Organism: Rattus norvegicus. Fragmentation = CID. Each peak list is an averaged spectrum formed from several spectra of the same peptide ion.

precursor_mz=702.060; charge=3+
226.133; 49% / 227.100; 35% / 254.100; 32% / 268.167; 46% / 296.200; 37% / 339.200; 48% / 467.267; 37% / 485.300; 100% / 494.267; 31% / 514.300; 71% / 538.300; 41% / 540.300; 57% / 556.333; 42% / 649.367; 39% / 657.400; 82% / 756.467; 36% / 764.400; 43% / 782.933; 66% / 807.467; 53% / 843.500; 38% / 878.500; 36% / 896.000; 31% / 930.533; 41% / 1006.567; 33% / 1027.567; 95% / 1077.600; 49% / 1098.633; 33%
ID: ISLPEPGLAQAPSSVTAPQIK - 0.99
Modified residues: none
Molecular formula: C94H158N24O30
From protein: Protein piccolo (Pclo, Q9JKS6)
Protein's organism: Rattus norvegicus
Matched peaks:
mz,ion
485.300,y4
556.333,y5
657.400,y6
756.467,y7
843.500,y8
930.533,y9
1027.567,y10
514.300,y10 2+
1098.633,y11
649.367,y13 2+
782.933,y16 2+
896.000,y18 2+
540.300,b5
807.467,b8
878.500,b9
1006.567,b10
1077.600,b11
296.200,b3-H2O
227.100,internal PE
268.167,internal PGL
339.200,internal PQI
467.267,internal PGLAQ
494.267,internal PEPGL
538.300,internal PGLAQA